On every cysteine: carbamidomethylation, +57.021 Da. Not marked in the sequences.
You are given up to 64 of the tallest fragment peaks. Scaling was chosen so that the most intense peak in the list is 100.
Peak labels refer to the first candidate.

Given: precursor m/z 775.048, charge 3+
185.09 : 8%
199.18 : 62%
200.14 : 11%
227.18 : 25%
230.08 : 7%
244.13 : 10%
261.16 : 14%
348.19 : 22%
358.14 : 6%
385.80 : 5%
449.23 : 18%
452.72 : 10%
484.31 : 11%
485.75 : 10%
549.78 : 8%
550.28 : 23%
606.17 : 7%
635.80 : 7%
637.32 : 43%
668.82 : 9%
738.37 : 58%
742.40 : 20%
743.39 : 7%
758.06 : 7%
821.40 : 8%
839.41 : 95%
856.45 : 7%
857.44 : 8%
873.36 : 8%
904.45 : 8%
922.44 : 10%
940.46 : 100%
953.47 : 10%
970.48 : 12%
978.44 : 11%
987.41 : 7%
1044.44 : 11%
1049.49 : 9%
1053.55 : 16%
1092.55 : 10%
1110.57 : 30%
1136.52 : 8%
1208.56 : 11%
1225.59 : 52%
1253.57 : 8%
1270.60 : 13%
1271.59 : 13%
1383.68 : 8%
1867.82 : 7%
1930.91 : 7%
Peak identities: 199.18 a2 | 227.18 b2 | 244.13 y2-17 | 261.16 y2 | 348.19 y3 | 358.14 internal ENN | 449.23 y4 | 484.31 b4 | 485.75 b8^2+ | 549.78 b9^2+ | 550.28 y5 | 635.80 b11^2+ | 637.32 y6 | 668.82 y13-17^2+ | 738.37 y7 | 742.40 b6 | 821.40 y8-18 | 839.41 y8 | 856.45 b7 | 922.44 y9-18 | 940.46 y9 | 953.47 b8-17 | 970.48 b8 | 1053.55 y10 | 1092.55 y11-18 | 1110.57 y11 | 1208.56 y12-17 | 1225.59 y12 | 1253.57 b11-17 | 1270.60 b11 | 1383.68 b12
Top hit: ILKEEENNQN[Deamidated]GLTTTSTTSNK
Reliability: confident
Theoretical neutral mass: 2322.1187 Da | Bond coverage: 16 of 20 | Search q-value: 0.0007 | Neutral mass: 2322.122 Da | Residues whose order the peaks leave open: K3-E4, N20-K21

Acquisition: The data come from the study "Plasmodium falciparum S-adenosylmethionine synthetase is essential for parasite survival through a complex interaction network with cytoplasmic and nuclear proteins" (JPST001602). Sample details: organism: Plasmodium falciparum; strain: NF54; extract: streptavidin pull-down of biotinylated proteins; method: nanoLC-MS/MS Orbitrap Exploris 480 DDA positive mode. Proteolysis was carried out with trypsin. Fragmentation used: HCD.